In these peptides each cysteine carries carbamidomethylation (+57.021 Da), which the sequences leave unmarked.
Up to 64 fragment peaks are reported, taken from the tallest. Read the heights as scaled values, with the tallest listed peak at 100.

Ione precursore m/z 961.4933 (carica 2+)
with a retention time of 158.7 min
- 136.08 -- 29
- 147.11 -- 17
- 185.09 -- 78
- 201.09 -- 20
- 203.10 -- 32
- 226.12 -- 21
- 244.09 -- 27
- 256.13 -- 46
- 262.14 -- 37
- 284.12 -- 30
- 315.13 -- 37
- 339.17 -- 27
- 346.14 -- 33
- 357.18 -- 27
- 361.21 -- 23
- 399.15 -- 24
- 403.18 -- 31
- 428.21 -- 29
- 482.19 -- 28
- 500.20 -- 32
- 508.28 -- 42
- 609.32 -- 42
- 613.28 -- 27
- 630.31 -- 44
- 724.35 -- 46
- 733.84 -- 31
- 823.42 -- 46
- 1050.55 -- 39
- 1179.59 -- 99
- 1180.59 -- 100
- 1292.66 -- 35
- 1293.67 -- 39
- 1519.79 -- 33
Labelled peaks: y(1) +K = 147.11, y(2) +D = 262.14, y(3) +V = 361.21, y(4) +F = 508.28, y(5) +T = 609.32, y(6) +D = 724.35, y(7) +V = 823.42, y(9) +NL = 1050.55, y(10) +E = 1179.59, y(11) +I = 1292.66, y(13) +NL = 1519.79, b(2) +TT = 203.10, b(4) +AE = 403.18, b(6) +NL = 630.31, b(2)-H2O = 185.09, b(3)-H2O = 256.13, b(5)-NH3 = 500.20, b(6)-NH3 = 613.28, int(AE) = 201.09, int(EN) = 244.09, int(ENL-H2O) = 339.17, int(ENL) = 357.18, int(AENL) = 428.21, y(10) isotope = 1180.59, y(11) isotope = 1293.67
Best hit: TTAENLIENLVDTFVDK
ID confidence: 0.99
Intensity explained: 81% | Cleavages seen: 12 of 16 | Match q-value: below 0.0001

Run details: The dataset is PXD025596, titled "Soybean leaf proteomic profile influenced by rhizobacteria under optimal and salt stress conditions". The analysed material came from Glycine max. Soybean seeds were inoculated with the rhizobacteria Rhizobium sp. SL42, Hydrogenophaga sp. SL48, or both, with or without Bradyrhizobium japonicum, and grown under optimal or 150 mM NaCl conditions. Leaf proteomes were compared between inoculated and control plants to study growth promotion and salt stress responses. Cleaved with trypsin. Acquired on Q Exactive HF.